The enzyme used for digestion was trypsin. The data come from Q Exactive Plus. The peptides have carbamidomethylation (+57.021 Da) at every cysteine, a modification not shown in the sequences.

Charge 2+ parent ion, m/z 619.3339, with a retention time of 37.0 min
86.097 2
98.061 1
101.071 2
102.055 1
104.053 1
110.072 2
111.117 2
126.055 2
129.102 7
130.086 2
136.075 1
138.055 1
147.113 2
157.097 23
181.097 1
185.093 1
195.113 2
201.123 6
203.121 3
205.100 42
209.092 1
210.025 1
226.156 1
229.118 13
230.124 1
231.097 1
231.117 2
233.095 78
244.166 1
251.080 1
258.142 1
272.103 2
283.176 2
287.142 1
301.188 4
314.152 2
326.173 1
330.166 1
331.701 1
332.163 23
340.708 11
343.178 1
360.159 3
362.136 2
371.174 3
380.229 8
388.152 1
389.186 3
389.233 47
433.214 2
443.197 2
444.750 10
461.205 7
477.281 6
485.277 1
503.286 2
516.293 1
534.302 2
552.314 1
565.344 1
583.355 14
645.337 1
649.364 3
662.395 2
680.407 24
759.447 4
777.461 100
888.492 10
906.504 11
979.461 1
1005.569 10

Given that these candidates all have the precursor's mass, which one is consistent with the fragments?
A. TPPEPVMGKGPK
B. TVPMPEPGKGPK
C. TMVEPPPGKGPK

TMVEPPPGKGPK, candidate C. Ion types: b and y; matched: 3 for A, 5 for B and 14 for C.

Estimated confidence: high, 99%
Matched peaks: 102.055 -> immonium E; 104.053 -> immonium M; 129.102 -> y1-H2O; 130.086 -> y1-NH3; 147.113 -> y1; 195.113 -> int. PP; 201.123 -> int. VE-CO; 203.121 -> int. MV-CO; 205.100 -> a2; 226.156 -> y2-H2O; 229.118 -> int. VE; 231.117 -> int. MV; 233.095 -> b2; 244.166 -> y2; 283.176 -> y3-H2O; 301.188 -> y3; 314.152 -> b3-H2O; 326.173 -> int. VEP; 332.163 -> b3; 340.708 -> y7^2+; 360.159 -> int. MVE; 380.229 -> int. PPGK; 389.233 -> y8^2+; 443.197 -> b4-H2O; 444.750 -> y9-H2O^2+; 461.205 -> b4; 477.281 -> int. PPPGK; 503.286 -> y10^2+; 534.302 -> int. PPPGKG; 583.355 -> y6; 680.407 -> y7; 777.461 -> y8; 888.492 -> y9-H2O; 906.504 -> y9; 1005.569 -> y10